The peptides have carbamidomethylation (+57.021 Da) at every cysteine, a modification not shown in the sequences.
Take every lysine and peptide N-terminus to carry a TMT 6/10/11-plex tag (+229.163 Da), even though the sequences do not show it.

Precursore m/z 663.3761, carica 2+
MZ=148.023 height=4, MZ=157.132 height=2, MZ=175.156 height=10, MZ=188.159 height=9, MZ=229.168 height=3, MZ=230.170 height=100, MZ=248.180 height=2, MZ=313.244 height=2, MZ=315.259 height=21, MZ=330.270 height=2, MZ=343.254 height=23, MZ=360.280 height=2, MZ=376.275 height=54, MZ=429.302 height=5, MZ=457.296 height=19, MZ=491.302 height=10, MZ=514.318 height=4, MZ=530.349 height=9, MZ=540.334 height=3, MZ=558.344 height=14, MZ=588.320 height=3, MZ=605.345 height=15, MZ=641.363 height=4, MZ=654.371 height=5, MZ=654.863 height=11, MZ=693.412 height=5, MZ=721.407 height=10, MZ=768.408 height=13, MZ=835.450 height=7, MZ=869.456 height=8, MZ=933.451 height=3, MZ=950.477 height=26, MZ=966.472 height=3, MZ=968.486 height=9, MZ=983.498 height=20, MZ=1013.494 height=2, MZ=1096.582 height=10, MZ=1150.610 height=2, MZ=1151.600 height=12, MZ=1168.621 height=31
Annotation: y_1+ 376.275; y_2+ 491.302; y_3+ 605.345; y_4+ 768.408; y_5+ 869.456; y_6+ 983.498; b_1+ 343.254; b_2+ 457.296; b_3+ 558.344; b_4+ 721.407; b_5+ 835.450; b_6+ 950.477; y_3-NH3+ 588.320; y_6-NH3+ 966.472; b_3-H2O+ 540.334; b_6-NH3+ 933.451; a_1+ 315.259; a_2+ 429.302; a_3+ 530.349; a_4+ 693.412; parent-H2O++ 654.371; parent-NH3++ 654.863; whole tag 230.170
Match: LNTYNDK, probability 99%
Modifications: only the fixed ones
Formula: C53[13C]8H98N12[15N]2O18
Calculated mass: 1324.7393 Da
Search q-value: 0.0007
Source protein: Collagen alpha-1(XII) chain (Col12a1, Q60847)
Organism: Mus musculus
Measured neutral mass: 1324.738 Da
Residues the ladder does not order: none

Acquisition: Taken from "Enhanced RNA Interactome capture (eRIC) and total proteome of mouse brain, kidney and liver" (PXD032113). The biological source of the sample is Mus musculus. Conditions of this sample: strain: C57BL/6J; genotype: wild type. Digestion of the proteins employed trypsin. Note that the instrument was Orbitrap Fusion Lumos.